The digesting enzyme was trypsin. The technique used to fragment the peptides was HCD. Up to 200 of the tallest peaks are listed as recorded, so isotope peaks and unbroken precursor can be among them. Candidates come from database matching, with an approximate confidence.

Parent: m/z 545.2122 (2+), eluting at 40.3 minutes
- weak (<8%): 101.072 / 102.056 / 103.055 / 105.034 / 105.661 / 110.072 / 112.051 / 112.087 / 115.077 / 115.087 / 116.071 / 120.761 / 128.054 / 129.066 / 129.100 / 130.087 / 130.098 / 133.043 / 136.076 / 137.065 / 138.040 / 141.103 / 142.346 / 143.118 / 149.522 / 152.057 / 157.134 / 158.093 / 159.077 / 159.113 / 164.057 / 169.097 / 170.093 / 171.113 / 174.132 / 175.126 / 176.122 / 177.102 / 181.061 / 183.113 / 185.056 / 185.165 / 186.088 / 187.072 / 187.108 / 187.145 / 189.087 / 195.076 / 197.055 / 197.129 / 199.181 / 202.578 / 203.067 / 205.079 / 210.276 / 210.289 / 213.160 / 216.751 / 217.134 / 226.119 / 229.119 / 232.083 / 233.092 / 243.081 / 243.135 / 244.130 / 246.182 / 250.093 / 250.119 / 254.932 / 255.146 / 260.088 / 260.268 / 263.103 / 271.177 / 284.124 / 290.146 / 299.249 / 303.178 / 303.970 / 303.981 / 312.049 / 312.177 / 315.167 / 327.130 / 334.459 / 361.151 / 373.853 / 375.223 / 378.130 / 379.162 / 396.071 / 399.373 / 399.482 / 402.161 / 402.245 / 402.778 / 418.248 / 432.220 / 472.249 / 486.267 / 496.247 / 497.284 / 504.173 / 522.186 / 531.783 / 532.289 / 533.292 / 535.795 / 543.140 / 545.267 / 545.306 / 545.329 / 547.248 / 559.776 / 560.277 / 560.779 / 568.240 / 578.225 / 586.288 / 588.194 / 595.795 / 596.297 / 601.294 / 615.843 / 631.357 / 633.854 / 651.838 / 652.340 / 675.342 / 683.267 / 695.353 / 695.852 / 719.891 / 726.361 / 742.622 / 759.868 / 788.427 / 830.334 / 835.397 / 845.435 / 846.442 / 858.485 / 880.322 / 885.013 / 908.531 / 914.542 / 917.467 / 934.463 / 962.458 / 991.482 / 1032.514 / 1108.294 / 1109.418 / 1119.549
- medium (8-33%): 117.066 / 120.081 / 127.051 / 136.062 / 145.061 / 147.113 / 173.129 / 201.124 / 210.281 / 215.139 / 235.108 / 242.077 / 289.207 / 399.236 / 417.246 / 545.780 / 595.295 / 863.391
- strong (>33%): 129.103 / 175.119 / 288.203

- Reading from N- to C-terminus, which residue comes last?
  Arginine (R)

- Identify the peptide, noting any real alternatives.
  1) GSDFDC[Trioxidation]ELR | 90%

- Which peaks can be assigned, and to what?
  175.12 = y(1), 288.20 = y(2), 417.25 = y(3), 568.24 = y(4), 683.27 = y(5), 830.33 = y(6), 145.06 = b(2), 260.09 = b(3), 522.19 = b(5), 158.09 = y(1)-17, 271.18 = y(2)-17, 399.24 = y(3)-18, 127.05 = b(2)-18, 242.08 = b(3)-18, 504.17 = b(5)-18, 117.07 = a(2), 185.06 = internal SD-18, 203.07 = internal SD, 215.14 = internal EL-28, 235.11 = internal DF-28, 243.14 = internal EL, 263.10 = internal DF, 378.13 = internal DFD, 396.07 = internal DC[Trioxidation]E, 543.14 = internal FDC[Trioxidation]E, 102.06 = immonium E, 112.09 = immonium R-17, 120.08 = immonium F, 128.05 = b(2)-18 M+1, 176.12 = y(1) M+1, 243.08 = b(3)-18 M+1, 289.21 = y(2) M+1, 418.25 = y(3) M+1

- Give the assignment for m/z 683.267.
  Ion: y(5). m/z: 683.267. Corresponds to the last 5 residues (DCELR), charge 1+.

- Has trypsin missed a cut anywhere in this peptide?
  None were missed.

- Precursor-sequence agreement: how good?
  The calculated m/z equals 545.2113; accordingly, the error equals +1.6 ppm.